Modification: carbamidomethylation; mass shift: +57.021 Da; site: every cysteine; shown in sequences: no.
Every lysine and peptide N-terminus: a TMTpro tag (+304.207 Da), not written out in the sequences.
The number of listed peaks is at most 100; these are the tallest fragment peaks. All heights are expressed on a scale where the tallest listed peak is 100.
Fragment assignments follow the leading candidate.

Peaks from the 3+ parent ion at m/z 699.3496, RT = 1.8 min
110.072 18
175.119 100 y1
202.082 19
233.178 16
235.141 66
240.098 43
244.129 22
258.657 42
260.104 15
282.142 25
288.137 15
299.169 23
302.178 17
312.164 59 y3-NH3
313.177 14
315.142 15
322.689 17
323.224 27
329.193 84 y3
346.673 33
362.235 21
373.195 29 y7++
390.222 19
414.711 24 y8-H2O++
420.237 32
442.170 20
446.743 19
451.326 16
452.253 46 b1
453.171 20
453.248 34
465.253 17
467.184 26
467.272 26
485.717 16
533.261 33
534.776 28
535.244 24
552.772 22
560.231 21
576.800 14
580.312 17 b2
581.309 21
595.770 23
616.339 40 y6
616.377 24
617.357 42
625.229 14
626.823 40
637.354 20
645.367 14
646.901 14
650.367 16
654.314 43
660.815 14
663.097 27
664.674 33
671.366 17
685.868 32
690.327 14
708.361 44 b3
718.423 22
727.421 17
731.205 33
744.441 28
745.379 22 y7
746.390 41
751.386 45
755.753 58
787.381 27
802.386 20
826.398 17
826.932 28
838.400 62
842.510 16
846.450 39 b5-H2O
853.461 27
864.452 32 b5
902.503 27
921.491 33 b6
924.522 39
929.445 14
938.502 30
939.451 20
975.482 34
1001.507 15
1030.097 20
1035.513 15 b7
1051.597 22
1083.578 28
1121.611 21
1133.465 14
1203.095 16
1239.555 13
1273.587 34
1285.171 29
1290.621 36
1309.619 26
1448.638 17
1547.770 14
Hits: {"M(ox)QQVGGNSQTESSLPGR": "99%"}
Mods: oxidation on M1
Monoisotopic mass: 2095.0289 Da
Explained intensity: 21%
Bond coverage: 10 of 16
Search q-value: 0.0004
Organism: Homo sapiens
Order not shown by the fragments: V4-G5, S8-T10, S12-L14, P15-G16

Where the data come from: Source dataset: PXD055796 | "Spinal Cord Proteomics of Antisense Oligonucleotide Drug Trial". The biological source of the sample is Homo sapiens. Recorded for this sample: run type: fraction series; material: spinal cord tissue; extract: high-pH reversed-phase peptide fraction; fraction: 49. Digestion of the proteins employed trypsin. These are HCD spectra acquired on Orbitrap Astral.